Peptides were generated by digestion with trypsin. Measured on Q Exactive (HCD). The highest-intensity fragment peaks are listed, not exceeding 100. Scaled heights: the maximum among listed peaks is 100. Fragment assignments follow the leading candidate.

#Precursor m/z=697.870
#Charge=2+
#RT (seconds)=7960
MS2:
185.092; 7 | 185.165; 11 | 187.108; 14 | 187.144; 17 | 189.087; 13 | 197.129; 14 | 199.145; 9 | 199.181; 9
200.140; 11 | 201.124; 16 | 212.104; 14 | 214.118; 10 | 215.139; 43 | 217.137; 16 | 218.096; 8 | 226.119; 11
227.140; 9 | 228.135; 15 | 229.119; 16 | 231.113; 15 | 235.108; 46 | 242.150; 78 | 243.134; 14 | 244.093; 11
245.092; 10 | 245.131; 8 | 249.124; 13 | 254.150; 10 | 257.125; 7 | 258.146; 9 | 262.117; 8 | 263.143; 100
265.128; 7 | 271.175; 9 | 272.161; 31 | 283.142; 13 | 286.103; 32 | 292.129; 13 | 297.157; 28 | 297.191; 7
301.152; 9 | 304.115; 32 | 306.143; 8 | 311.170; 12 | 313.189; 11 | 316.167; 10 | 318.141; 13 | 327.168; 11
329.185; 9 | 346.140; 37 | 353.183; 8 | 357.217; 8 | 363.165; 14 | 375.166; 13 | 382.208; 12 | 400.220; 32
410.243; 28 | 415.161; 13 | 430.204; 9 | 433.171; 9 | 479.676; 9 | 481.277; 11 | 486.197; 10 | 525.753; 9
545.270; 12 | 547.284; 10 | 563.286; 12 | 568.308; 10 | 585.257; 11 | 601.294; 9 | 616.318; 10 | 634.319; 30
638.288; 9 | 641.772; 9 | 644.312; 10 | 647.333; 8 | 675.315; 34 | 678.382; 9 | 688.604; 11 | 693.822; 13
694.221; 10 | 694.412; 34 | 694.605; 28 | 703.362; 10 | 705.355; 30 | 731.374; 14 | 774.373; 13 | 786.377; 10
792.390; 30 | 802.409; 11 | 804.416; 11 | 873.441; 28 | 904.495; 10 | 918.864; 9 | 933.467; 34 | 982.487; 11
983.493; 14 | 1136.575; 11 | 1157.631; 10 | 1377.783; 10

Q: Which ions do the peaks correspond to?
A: y2+ = 263.143, b3+ = 272.161, b4+ = 400.220, b5+ = 563.286, b6+ = 634.319, b7+ = 705.355, b8+ = 792.390, y2-H2O+ = 245.131, b3-H2O+ = 254.150, b4-H2O+ = 382.208, b5-H2O+ = 545.270, b8-H2O+ = 774.373, b9-H2O+ = 873.441, int(VAG) = 228.135, int(AGL) = 242.150, int(ASV) = 258.146, int(YAA) = 306.143, int(ALQ) = 313.189, int(AASV) = 329.185, int(QYA) = 363.165

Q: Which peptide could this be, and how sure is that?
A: SALQYAASVAGLMI (near certain, 99%)

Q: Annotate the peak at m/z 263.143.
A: It is y2+ at m/z 263.143: the last 2 residues (MI), charge 1+.